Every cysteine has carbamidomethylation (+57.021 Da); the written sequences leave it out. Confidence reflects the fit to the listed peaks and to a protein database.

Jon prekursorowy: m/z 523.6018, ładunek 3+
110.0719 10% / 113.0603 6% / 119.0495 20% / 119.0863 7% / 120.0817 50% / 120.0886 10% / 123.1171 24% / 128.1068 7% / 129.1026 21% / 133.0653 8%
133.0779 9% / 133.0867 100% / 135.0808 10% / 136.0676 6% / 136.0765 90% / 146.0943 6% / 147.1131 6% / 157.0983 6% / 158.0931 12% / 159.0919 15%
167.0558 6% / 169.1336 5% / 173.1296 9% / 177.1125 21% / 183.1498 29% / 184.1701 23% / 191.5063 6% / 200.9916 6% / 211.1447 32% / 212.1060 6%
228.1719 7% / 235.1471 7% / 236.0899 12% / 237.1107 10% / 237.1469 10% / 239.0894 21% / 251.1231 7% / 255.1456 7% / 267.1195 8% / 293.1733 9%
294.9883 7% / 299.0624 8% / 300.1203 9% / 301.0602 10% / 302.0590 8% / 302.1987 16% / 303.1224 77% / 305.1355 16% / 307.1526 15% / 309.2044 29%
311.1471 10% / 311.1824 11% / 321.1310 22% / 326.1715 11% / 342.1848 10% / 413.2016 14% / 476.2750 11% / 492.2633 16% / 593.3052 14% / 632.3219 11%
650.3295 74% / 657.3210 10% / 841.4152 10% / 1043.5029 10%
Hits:
* ISDPLMYVGTMSVR | 0.90
Calculated monoisotopic mass: 1567.7738 Da
Matched intensity: 26%
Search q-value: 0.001
Protein: Complement C1s-1 subcomponent (C1s1, Q8CG14)
Organism: Mus musculus
Neutral mass: 1567.784 Da
Order not shown by the fragments: I1-P4, Y7-V8, M11-R14
Marked peaks: 492.2633 = y4+; 593.3052 = y5+; 650.3295 = y6+; 1043.5029 = y9+; 413.2016 = b4+; 657.3210 = b6+; 158.0931 = y1-NH3+; 632.3219 = y6-H2O+; 173.1296 = a2+; 300.1203 = int. SDP; 326.1715 = int. DPL; 342.1848 = int. PLM; 136.0765 = Imm-Y

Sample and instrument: Sample organism: Mus musculus. Recorded for this sample: strain: C57BL/6; material: testis extract; genotype: Mael knockout; time: 3 months of age; treatment: anti-ORF1p immunoprecipitation; rnase treatment: none. Digestion of the proteins employed trypsin. Instrument used: Q Exactive. Fragmentation used: HCD.